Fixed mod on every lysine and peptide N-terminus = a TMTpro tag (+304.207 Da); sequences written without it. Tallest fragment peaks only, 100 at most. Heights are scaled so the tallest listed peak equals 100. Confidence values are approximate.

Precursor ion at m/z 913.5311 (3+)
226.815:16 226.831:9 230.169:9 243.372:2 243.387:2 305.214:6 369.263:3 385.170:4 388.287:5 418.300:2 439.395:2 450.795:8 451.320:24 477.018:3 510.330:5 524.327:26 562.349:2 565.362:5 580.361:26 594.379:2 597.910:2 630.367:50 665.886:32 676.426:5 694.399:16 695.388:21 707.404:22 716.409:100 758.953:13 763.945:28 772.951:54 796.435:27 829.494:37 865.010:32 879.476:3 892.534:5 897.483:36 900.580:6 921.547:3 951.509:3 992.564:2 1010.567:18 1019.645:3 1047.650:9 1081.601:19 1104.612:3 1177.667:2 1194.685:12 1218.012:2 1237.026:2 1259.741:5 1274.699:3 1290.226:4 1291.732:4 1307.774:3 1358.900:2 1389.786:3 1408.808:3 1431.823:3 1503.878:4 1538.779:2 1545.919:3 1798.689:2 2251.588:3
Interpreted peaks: 451.320 -> y(1) | 580.361 -> y(2) | 695.388 -> y(3) | 796.435 -> y(4) | 897.483 -> y(5) | 1010.567 -> y(6) | 1081.601 -> y(7) | 1194.685 -> y(8) | 1307.774 -> y(9) | 1408.808 -> y(10) | 369.263 -> b(1)^2+ | 900.580 -> b(2) | 450.795 -> b(2)^2+ | 1047.650 -> b(3) | 524.327 -> b(3)^2+ | 630.367 -> b(5)^2+ | 665.886 -> b(6)^2+ | 1431.823 -> b(7) | 716.409 -> b(7)^2+ | 772.951 -> b(8)^2+ | 829.494 -> b(9)^2+ | 865.010 -> b(10)^2+ | 921.547 -> b(11)^2+ | 562.349 -> y(2)-H2O | 879.476 -> y(5)-H2O | 992.564 -> y(6)-H2O | 1177.667 -> y(8)-NH3 | 707.404 -> b(7)-H2O^2+ | 763.945 -> b(8)-H2O^2+ | 1019.645 -> a(3) | 385.170 -> int(PDAT) | 305.214 -> tag ion
Ranking:
- KYFPDATILALTTN(deam)EK: very high, 98%
Calculated monoisotopic mass: 2737.5724 Da
Backbone bonds with an ion: 14 of 15
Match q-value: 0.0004
Observed mass: 2737.571 Da
Residues whose order the peaks leave open: P4-D5

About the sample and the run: Proteins were subjected to digestion with trypsin. Data acquired on Orbitrap Fusion Lumos.